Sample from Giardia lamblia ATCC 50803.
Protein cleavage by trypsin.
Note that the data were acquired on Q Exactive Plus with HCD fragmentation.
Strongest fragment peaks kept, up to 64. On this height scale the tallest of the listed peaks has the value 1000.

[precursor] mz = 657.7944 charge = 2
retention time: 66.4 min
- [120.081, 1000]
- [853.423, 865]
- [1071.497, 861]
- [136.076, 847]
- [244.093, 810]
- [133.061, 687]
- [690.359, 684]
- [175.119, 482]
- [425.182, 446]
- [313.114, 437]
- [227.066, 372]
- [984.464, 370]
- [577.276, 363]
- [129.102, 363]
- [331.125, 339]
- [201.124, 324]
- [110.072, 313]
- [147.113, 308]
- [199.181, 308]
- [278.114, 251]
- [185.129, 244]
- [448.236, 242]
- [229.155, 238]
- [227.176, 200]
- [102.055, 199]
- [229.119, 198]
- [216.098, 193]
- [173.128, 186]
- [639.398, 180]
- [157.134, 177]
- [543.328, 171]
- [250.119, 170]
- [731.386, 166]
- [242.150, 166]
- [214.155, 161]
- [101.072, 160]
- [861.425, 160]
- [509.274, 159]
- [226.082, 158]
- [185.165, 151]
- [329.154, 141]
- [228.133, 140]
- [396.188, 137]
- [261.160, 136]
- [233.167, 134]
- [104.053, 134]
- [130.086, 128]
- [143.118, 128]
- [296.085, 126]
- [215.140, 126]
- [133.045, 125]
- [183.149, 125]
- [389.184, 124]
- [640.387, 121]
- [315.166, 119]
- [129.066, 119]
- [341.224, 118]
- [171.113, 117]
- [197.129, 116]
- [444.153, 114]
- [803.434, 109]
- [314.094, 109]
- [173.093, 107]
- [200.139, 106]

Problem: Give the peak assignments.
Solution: [(101.07, "imm(Q)"), (102.06, "imm(E)"), (104.05, "imm(M)"), (133.05, "imm(C(cam))"), (136.08, "imm(Y)"), (175.12, "y1"), (216.10, "a2"), (226.08, "b2-H2O"), (227.07, "b2-NH3"), (244.09, "b2"), (313.11, "b3-H2O"), (331.13, "b3"), (444.15, "b4-H2O"), (448.24, "y3"), (577.28, "y4"), (690.36, "y5"), (853.42, "y6"), (984.46, "y7"), (1071.50, "y8")]

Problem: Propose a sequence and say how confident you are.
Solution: {"DQSMYLEC(+57.02)IR": "99%"}

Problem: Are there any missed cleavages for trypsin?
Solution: The peptide contains none.

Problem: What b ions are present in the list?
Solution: b2 and b3.

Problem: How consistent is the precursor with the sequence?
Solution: The mass error is -0.1 ppm, as the calculated m/z is 657.7945.